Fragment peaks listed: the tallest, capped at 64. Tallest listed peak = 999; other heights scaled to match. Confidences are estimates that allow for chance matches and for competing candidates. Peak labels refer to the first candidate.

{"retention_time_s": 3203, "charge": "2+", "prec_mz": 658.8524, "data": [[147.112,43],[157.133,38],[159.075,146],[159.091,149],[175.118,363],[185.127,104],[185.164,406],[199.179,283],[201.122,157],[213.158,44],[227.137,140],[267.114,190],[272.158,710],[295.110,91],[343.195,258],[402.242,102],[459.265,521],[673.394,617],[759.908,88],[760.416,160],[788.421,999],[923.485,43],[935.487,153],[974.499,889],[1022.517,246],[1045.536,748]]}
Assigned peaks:
| m/z | ion |
|---|---|
| 175.12 | y1 +R |
| 402.24 | y4 +GVA |
| 459.27 | y5 +G |
| 673.39 | y7 +TI |
| 788.42 | y8 +D |
| 974.50 | y9 +W |
| 1045.54 | y10 +A |
| 159.08 | b2 +SA |
| 272.16 | b3 +I |
| 343.20 | b4 +A |
| 157.13 | AI-CO internal |
| 185.13 | AI internal |
| 159.09 | immonium W |
Putative peptide: SAIAWDTIGGVAR
Est. probability: 99%
Calculated monoisotopic mass: 1315.6884 Da
Precursor error: +1.4 ppm
Share of listed intensity explained: 73%
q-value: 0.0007
Precursor neutral mass: 1315.690 Da
Order taken from the database: S1-A2, T7-I8, G10-A12

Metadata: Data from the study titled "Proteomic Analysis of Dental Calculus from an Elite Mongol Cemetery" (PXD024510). Experimental condition: organism: Homo sapiens; material: dental calculus (archaeological); extract: SP3 protein extraction, trypsin digest. Protein digestion was performed with trypsin. The peptides were measured on Q Exactive.